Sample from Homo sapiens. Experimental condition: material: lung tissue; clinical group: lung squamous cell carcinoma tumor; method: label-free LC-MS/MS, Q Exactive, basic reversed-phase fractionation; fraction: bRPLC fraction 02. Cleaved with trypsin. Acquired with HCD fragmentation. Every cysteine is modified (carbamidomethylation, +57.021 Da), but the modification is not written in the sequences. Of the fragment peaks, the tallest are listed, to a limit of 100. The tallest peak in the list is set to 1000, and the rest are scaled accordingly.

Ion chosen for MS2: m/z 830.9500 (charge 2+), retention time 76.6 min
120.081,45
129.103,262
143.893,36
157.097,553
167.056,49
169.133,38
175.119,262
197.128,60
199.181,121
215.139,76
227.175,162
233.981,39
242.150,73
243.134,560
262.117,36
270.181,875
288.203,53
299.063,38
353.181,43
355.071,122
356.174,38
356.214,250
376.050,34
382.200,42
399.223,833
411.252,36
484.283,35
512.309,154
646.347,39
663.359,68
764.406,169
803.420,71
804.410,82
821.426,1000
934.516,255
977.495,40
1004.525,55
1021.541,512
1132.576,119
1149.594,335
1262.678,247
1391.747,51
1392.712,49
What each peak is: 175.119 [y1 +R], 288.203 [y2 +L], 663.359 [y5 +NNF], 764.406 [y6 +T], 821.426 [y7 +G], 934.516 [y8 +I], 1021.541 [y9 +S], 1149.594 [y10 +Q], 1262.678 [y11 +L], 157.097 [b1 +[Carbamyl]-L], 270.181 [b2 +L], 399.223 [b3 +E], 512.309 [b4 +L], 803.420 [y7-18], 1004.525 [y9-17], 1132.576 [y10-17], 129.103 [a1], 215.139 [internal LE-28], 242.150 [internal LQ], 243.134 [internal LE], 262.117 [internal NF], 120.081 [imm F]
Peptide call: [Carbamyl]-LLELQSIGTNNFLR
Probability: 90%
Modifications: carbamylation on the N-terminus | Precursor error: -5.4 ppm | Explained intensity: 82% | Protein match: Mitochondrial proton/calcium exchanger protein (LETM1, O95202) | Location: 332-345 | Species: Homo sapiens | Observed mass: 1659.885 Da | Residues whose order the peaks leave open: N10-F12